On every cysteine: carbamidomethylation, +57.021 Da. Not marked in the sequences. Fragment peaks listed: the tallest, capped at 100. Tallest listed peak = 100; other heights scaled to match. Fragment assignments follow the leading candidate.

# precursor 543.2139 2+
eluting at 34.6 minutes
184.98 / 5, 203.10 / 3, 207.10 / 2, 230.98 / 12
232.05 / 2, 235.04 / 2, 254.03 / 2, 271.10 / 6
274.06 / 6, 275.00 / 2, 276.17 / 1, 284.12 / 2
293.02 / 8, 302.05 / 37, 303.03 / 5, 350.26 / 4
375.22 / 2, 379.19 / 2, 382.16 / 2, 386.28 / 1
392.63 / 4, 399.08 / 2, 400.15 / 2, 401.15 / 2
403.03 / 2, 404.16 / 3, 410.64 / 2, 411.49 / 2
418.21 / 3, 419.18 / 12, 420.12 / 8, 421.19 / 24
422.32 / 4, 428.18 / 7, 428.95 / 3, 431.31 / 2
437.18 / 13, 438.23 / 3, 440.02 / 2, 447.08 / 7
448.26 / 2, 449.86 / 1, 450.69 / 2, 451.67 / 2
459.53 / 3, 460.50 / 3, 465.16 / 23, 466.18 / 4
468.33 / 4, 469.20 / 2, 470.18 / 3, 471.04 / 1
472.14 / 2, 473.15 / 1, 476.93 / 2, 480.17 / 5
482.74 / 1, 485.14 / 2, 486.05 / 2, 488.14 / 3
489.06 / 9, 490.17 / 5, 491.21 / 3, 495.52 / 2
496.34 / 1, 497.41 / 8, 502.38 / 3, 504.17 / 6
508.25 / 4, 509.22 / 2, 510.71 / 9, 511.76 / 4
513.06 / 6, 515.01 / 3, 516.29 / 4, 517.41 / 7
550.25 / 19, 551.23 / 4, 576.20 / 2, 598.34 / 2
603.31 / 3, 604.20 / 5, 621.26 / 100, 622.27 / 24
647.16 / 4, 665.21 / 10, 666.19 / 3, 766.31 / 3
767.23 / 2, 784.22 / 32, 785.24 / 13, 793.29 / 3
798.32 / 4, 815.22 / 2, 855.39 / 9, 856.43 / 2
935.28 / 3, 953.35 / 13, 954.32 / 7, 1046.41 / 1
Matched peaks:
y2 293.02
y3 421.19
y4 550.25
y5 621.26
y6 784.22
y6++ 392.63
y7 855.39
y7++ 428.18
b2 230.98
b3 302.05
b4 465.16
b6 665.21
b7 793.29
b8 953.35
y3-NH3 404.16
y5-H2O 603.31
y5-NH3 604.20
y6-H2O 766.31
y7-H2O++ 419.18
b4-H2O 447.08
b6-H2O 647.16
b8-H2O 935.28
a2 203.10
a3 274.06
a4 437.18
y3 13C 422.32
b4-H2O 13C 448.26
b4 13C 466.18
y4 13C 551.23
y5 13C 622.27
b6 13C 666.19
y6 13C 785.24
y7 13C 856.43
b8 13C 954.32
Matches:
- DDAYAEKCN, high
Modifications: only the fixed ones | Error: +0.1 ppm | Intensity explained: 68% | Cleavages seen: 7 of 8 | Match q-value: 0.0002

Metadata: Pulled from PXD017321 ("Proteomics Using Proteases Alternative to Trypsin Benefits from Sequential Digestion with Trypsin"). This one is from Schizosaccharomyces pombe OY26. Sample details: strain: oy26; material: whole cell lysate; extract: in-gel digest with AspN. Digestion of the proteins employed Asp-N. Setup: LTQ Orbitrap Elite, CID. Fragment m/z values are accurate only to about 0.5.